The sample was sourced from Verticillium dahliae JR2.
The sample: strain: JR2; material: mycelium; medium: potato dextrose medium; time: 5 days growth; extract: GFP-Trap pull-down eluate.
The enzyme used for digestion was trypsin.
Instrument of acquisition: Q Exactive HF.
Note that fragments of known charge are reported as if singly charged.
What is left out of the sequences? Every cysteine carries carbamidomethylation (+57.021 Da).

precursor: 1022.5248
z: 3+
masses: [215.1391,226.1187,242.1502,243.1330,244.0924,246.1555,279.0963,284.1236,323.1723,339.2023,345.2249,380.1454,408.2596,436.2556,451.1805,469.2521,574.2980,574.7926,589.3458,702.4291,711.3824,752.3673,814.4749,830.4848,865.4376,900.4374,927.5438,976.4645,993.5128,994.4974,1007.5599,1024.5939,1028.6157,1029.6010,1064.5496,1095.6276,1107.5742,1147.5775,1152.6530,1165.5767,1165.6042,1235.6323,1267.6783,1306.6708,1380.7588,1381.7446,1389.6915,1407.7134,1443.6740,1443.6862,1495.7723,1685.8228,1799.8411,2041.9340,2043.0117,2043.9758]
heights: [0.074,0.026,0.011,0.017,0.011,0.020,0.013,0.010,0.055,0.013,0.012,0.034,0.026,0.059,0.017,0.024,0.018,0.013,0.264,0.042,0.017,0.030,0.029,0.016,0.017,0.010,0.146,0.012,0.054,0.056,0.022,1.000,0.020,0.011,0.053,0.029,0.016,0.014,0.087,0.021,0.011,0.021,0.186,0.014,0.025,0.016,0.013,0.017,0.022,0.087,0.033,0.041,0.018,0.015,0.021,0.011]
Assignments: y2 at 246.1555, y3 at 345.2249, y5 at 589.3458, y6 at 702.4291, y7 at 830.4848, y8 at 927.5438, y9 at 1024.5939, y10 at 1095.6276, y11 at 1152.6530, y12 at 1267.6783, y13 at 1380.7588, y14 at 1495.7723, b2 at 243.1330, b6 at 711.3824, b9 at 994.4974, b10 at 1107.5742, b11 at 1235.6323, b12 at 1306.6708, b13 at 1407.7134, b15 at 1685.8228, y9-NH3 at 1007.5599, b13-H2O at 1389.6915, a2 at 215.1391, int(PQ) at 226.1187, int(LQ) at 242.1502, int(N(+0.98)GA) at 244.0924, int(YD) at 279.0963, int(PAD) at 284.1236, int(PPQ) at 323.1723, int(PQI) at 339.2023, int(TYD) at 380.1454, int(PPQI) at 436.2556, int(ATYD) at 451.1805, int(PSQR) at 469.2521
Proposed peptides:
#1 EIPSQRPADLQATYDLN(+0.98)GAPPQIPFVAR: confident
Modifications: deamidation on N17 | Calculated mass: 3064.5618 Da | Share of listed intensity explained: 82% | Residues the ladder does not order: E1-I2, P3-R6, P7-D9, P24-F25, A27-R28